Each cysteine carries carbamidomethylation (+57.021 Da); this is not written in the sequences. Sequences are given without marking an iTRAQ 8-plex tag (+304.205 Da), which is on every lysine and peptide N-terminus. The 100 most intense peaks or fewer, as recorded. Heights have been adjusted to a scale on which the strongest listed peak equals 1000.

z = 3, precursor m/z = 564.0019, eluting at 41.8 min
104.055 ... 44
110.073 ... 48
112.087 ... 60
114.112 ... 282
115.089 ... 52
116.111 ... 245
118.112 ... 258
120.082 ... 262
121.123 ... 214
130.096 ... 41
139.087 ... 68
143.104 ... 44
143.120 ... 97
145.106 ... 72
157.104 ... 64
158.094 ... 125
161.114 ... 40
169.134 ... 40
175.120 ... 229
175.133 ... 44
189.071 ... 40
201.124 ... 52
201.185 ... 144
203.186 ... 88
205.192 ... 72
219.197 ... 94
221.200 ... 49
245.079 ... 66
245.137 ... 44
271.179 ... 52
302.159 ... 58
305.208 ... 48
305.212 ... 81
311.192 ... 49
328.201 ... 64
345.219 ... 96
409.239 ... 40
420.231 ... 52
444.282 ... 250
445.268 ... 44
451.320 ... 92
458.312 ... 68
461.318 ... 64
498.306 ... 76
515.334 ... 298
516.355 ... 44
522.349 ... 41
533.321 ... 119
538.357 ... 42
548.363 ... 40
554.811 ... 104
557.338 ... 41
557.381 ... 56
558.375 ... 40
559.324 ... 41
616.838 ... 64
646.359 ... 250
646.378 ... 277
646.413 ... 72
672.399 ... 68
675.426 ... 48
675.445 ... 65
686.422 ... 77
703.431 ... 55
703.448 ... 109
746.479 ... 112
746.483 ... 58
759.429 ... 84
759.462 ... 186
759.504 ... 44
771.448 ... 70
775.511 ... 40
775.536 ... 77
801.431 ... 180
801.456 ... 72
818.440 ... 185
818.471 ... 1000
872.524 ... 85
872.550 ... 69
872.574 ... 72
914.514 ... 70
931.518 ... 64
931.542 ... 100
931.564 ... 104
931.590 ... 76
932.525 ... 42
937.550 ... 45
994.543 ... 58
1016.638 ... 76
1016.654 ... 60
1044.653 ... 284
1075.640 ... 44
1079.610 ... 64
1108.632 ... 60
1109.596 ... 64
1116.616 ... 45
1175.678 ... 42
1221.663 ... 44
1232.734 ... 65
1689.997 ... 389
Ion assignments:
m/z 818.471: b4
m/z 515.334: y5
m/z 1044.653: b6
m/z 114.112: tag reporter
m/z 646.378: y6
m/z 118.112: tag reporter
m/z 116.111: tag reporter
m/z 175.120: y1
m/z 121.123: tag reporter
m/z 759.462: y7
m/z 801.431: b4-17
m/z 158.094: y1-17
m/z 703.448: b3
m/z 931.542: b5
m/z 305.212: cleaved tag
m/z 686.422: b3-17
m/z 498.306: y5-17
m/z 914.514: b5-17
m/z 872.550: y8
m/z 458.312: y4
m/z 245.079: ED internal
m/z 675.445: a3
m/z 328.201: y3-17
m/z 461.318: b1
m/z 1016.654: a6
m/z 112.087: R-17 immonium
m/z 557.381: b2-17
m/z 271.179: y2-17
m/z 1116.616: y10
m/z 104.055: M immonium
m/z 1175.678: b7
m/z 189.071: MG internal
Proposed sequence: RLEDILMGLGLR (prob. 0.99)
Mods: only the fixed ones
Molecular formula: C67[13C]7H132N21[15N]O20S
Calculated mass: 1688.9914 Da
Cleavages seen: 9 of 11
Source protein: Haloacid dehalogenase-like hydrolase domain-containing protein 3 (HDHD3, A0ABI7XXH0)
Precursor neutral mass: 1688.984 Da

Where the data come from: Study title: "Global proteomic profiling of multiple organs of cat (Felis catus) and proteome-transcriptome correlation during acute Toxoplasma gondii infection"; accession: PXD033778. The sample analysed here came from Felis catus. Conditions of this sample: time: 7 days post-infection. For digestion, trypsin was used. The instrument was TripleTOF 5600.